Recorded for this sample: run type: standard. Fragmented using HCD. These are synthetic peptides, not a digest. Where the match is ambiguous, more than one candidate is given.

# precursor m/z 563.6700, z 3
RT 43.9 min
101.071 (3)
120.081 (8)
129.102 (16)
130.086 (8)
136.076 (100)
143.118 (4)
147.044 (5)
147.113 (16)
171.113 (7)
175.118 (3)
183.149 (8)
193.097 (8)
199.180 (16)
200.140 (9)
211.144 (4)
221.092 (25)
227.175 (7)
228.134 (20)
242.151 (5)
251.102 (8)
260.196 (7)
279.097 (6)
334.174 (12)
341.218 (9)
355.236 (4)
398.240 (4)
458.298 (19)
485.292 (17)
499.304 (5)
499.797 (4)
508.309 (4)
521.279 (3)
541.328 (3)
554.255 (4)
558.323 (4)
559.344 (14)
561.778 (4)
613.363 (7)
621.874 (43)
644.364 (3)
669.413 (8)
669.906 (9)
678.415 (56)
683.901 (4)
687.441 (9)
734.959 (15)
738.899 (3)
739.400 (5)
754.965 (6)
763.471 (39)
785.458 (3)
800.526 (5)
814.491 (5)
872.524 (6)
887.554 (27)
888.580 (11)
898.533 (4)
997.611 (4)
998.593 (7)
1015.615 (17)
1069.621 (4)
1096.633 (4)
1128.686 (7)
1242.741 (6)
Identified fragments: 147.113 (y1+); 260.196 (y2+); 458.298 (y4+); 559.344 (y5+); 687.441 (y6+); 800.526 (y7+); 887.554 (y8+); 1015.615 (y9+); 508.309 (y9++); 1242.741 (y11+); 621.874 (y11++); 678.415 (y12++); 734.959 (y13++); 763.471 (y14++); 221.092 (b2+); 334.174 (b3+); 129.102 (y1-H2O+); 130.086 (y1-NH3+); 997.611 (y9-H2O+); 998.593 (y9-NH3+); 499.304 (y9-H2O++); 499.797 (y9-NH3++); 613.363 (y11-NH3++); 669.413 (y12-H2O++); 669.906 (y12-NH3++); 193.097 (a2+); 143.118 (internal GI-CO); 171.113 (internal GI); 199.180 (internal II-CO); 200.140 (internal IN-CO); 227.175 (internal II); 228.134 (internal IN); 242.151 (internal LQ); 341.218 (internal IIN); 398.240 (internal GIIN); 101.071 (immonium Q); 136.076 (immonium Y)
Assignment: YGIINLQSLKTPTLK
Probability correct: 99%
Mods: none; Elemental formula: C78H133N19O22; Calculated mass: 1687.9873 Da; Intensity explained: 80%; Precursor neutral mass: 1687.988 Da